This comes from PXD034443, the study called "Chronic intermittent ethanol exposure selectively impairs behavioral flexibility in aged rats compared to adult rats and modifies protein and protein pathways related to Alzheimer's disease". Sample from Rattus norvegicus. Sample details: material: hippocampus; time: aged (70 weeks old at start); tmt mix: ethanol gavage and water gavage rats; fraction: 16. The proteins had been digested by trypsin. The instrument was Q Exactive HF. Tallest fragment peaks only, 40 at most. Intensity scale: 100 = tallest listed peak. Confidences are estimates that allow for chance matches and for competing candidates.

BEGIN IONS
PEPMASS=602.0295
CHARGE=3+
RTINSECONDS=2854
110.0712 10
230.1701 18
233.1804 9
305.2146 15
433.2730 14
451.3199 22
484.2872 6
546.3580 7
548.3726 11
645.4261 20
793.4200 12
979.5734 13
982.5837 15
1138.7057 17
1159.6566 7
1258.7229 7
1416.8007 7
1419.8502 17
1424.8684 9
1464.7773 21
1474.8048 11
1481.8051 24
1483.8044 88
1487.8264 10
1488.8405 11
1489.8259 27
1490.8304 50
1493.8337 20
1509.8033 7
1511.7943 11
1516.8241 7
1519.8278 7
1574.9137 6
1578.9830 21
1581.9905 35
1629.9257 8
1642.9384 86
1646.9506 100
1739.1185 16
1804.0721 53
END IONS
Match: (tmtpro)-QLC(cam)SPIRPPK(tmtpro)
How sure: 90%
Other possibilities: -
Calculated mass: 1803.0686 Da
Mass error: -1.1 ppm
Bonds covered: 6 of 9
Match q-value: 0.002
Observed mass: 1803.067 Da
Termini: one end was not made by the enzyme
Stretches of unproven order: C3-S4, P5-R7
Assigned peaks:
- whole tag, 305.21
- b1, 433.27
- y1, 451.32
- b2, 546.36
- y2, 548.37
- y3, 645.43
- b4, 793.42
- b7, 1159.66
- y8, 1258.72
- prec, 1804.07